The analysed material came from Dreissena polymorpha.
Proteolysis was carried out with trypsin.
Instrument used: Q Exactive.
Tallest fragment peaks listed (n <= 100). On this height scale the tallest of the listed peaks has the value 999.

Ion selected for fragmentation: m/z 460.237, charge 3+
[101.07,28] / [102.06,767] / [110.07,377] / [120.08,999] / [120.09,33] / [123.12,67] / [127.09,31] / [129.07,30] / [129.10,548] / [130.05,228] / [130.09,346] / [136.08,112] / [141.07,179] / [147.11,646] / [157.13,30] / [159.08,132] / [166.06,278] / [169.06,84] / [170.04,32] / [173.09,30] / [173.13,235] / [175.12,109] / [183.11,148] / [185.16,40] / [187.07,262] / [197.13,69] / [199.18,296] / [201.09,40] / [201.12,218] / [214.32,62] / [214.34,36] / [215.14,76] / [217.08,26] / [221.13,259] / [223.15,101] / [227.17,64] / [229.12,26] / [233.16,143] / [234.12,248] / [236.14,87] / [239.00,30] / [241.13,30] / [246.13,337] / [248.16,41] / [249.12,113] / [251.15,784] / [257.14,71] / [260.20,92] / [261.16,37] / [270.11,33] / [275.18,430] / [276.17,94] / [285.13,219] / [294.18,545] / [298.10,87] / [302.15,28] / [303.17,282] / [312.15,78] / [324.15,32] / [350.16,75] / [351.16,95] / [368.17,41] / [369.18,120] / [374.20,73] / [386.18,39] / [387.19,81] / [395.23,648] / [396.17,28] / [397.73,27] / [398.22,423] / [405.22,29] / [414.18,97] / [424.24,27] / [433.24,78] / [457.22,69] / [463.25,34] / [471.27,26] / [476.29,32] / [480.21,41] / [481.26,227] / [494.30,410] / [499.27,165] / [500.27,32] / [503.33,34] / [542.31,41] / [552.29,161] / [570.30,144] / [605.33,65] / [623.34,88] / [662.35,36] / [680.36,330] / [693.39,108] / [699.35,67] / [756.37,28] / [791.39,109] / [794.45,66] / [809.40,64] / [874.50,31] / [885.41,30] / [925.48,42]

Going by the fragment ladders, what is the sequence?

Precursor m/z 460.237, charge 3+, neutral mass 1377.689 Da.

In the y series, reading runs from the C-terminus and begins at water plus a proton (19.018):
y1 147.11: +128.09 = K
y2 294.18: +147.07 = F
y3 395.23: +101.05 = T
y4 494.30: +99.07 = V
y5 623.34: +129.04 = E
y6 680.36: +57.02 = G
y7 809.40: +129.04 = E
MH+ exceeds the last y ion by 569.30, corresponding to residues left unassigned

b ions, from the N-terminus, starting at a proton (1.007):
b2 251.15: +250.14 = a gap, perhaps H + L/I
b3 398.22: +147.07 = F
b4 499.27: +101.05 = T
b5 570.30: +71.03 = A
b6 699.35: +129.05 = E
b7 756.37: +57.02 = G
b8 885.41: +129.04 = E

Together the steps give [250.14]FTAEGEVTFK, with each open stretch written as its mass.

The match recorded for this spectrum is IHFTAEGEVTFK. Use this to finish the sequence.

The gap of 250.14 is IH, calculated 250.143.
Total: 1377.693 Da calculated, 1377.689 Da from the precursor.

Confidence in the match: confident, 99%
Peak labels:
y1: 147.11
y2: 294.18
y3: 395.23
y4: 494.30
y5: 623.34
y6: 680.36
y7: 809.40
b2: 251.15
b3: 398.22
b4: 499.27
b5: 570.30
b6: 699.35
b7: 756.37
b8: 885.41
y1-18: 129.10
y1-17: 130.09
y2-18: 276.17
y4-18: 476.29
y5-18: 605.33
y5-18^2: 303.17
y6-18: 662.35
y7-18: 791.39
b4-18: 481.26
b4-18^2: 241.13
b5-18: 552.29
a2: 223.15
a4: 471.27
a5: 542.31
internal EG-28: 159.08
internal EG-18: 169.06
internal TA: 173.09
internal VT-28: 173.13
internal VT-18: 183.11
internal EG: 187.07
internal AE: 201.09
internal VT: 201.12
internal FT-28: 221.13
internal EV: 229.12
internal FT: 249.12
internal HF-28: 257.14
internal HF: 285.13
internal HFT-18: 368.17
internal HFT: 386.18
internal GEVT: 387.19
internal HFTA: 457.22
imm(E): 102.06
imm(H): 110.07
imm(F): 120.08